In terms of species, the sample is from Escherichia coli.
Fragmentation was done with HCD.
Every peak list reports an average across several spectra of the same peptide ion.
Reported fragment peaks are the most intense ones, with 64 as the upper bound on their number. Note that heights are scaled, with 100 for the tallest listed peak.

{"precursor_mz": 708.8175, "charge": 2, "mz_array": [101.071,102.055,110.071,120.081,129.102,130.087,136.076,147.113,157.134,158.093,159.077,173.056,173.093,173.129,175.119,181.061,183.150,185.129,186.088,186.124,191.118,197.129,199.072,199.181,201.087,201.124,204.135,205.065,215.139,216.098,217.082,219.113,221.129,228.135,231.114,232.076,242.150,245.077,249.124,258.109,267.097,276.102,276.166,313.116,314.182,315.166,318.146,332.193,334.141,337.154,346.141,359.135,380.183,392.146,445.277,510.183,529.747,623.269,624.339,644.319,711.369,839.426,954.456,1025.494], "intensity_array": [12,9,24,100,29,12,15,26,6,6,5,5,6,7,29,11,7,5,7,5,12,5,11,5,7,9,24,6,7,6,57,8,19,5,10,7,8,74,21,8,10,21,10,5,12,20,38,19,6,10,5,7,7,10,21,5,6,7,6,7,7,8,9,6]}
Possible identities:
- DEFADGASY[Oxidation]LQGK (high)
Modified residues: oxidation on Y9; Elemental formula: C61H89N15O24; Explained intensity: 63%; Backbone bonds with an ion: 10 of 12; Protein match: Ketol-acid reductoisomerase (NADP(+)) (ilvC, P05793); Order not fixed by the main ion series: D1-E2, G6-A7
Labelled peaks:
ion	m/z
immonium Q	101.071
immonium E	102.055
immonium F	120.081
y1-H2O	129.102
y1-NH3	130.087
immonium Y	136.076
y1	147.113
internal QG-CO	158.093
internal AS	159.077
internal DG	173.056
internal QG	186.088
y2-H2O	186.124
internal FA-CO	191.118
y2	204.135
internal GAS	216.098
a2	217.082
internal FA	219.113
internal LQ	242.150
b2	245.077
internal SY[Oxidation]	267.097
y3-H2O	314.182
y3-NH3	315.166
y3	332.193
internal FAD	334.141
internal SY[Oxidation]L	380.183
b3	392.146
y4	445.277
y5	624.339
y6	711.369
y8	839.426
y9	954.456
y10	1025.494